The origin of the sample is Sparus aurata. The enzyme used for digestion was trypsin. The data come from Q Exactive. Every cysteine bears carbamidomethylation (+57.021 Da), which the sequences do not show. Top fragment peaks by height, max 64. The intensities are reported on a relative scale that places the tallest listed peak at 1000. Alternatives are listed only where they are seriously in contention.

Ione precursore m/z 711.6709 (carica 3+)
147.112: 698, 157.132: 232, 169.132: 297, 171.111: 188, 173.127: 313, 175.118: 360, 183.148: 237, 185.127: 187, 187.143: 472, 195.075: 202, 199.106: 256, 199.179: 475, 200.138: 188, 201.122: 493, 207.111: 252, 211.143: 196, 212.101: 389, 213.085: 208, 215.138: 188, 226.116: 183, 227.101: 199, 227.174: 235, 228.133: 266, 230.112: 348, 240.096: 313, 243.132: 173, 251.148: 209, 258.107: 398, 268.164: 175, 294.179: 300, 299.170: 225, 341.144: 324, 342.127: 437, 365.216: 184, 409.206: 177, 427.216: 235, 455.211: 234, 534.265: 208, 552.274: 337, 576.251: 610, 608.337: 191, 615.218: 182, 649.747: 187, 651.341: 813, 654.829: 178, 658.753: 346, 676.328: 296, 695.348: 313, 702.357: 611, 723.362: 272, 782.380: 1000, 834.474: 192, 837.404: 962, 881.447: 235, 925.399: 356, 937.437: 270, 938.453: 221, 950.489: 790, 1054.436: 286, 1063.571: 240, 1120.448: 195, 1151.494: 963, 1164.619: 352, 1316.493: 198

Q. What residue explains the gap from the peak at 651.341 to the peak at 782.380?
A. For a gap of 131.039, the match is methionine (M), with residue mass 131.040.

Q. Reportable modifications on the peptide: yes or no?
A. No, nothing to report.

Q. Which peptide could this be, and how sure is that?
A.
1) LHDSVVMVTPEDDGNFMVK	secure

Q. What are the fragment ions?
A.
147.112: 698 y1+, 157.132: 232 unknown, 169.132: 297 unknown, 171.111: 188 unknown, 173.127: 313 unknown, 175.118: 360 unknown, 183.148: 237 unknown, 185.127: 187 unknown, 187.143: 472 unknown, 195.075: 202 unknown, 199.106: 256 unknown, 199.179: 475 unknown, 200.138: 188 unknown, 201.122: 493 unknown, 207.111: 252 unknown, 211.143: 196 unknown, 212.101: 389 unknown, 213.085: 208 unknown, 215.138: 188 unknown, 226.116: 183 unknown, 227.101: 199 unknown, 227.174: 235 unknown, 228.133: 266 unknown, 230.112: 348 unknown, 240.096: 313 unknown, 243.132: 173 unknown, 251.148: 209 b2+, 258.107: 398 unknown, 268.164: 175 unknown, 294.179: 300 unknown, 299.170: 225 unknown, 341.144: 324 unknown, 342.127: 437 internal PED, 365.216: 184 unknown, 409.206: 177 unknown, 427.216: 235 internal VTPE, 455.211: 234 unknown, 534.265: 208 b5-H2O+, 552.274: 337 b5+, 576.251: 610 y10++, 608.337: 191 unknown, 615.218: 182 unknown, 649.747: 187 unknown, 651.341: 813 b6+, 654.829: 178 unknown, 658.753: 346 unknown, 676.328: 296 unknown, 695.348: 313 y6+, 702.357: 611 unknown, 723.362: 272 unknown, 782.380: 1000 b7+, 834.474: 192 unknown, 837.404: 962 unknown, 881.447: 235 b8+, 925.399: 356 y8+, 937.437: 270 unknown, 938.453: 221 unknown, 950.489: 790 unknown, 1054.436: 286 y9+, 1063.571: 240 unknown, 1120.448: 195 unknown, 1151.494: 963 y10+, 1164.619: 352 unknown, 1316.493: 198 unknown

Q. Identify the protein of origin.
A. Adipose secreted signaling protein (ADISSP, A0A671TUW4), residues 35 to 53.

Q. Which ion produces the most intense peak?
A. Identity of m/z 782.380: b7+ - the first 7 residues (LHDSVVM), charge 1+.